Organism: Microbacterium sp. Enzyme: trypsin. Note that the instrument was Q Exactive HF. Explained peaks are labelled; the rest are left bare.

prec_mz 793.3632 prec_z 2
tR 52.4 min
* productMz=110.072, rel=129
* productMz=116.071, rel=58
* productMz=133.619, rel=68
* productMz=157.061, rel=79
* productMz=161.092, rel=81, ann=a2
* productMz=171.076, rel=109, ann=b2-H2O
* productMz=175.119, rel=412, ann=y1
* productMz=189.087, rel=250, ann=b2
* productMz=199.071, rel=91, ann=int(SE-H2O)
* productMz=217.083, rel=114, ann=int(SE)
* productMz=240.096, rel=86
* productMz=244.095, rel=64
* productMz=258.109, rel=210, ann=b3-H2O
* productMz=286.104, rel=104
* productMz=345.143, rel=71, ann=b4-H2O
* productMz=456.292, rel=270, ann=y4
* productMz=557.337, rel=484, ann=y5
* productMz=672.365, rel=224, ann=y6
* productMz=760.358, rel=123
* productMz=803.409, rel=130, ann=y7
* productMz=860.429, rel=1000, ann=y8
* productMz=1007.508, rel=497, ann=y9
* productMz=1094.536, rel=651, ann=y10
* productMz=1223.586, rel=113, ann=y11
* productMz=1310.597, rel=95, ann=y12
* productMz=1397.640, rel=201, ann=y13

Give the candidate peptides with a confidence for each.
TSSSESFGMDTPLAR - 99%

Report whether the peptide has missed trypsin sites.
No missed sites.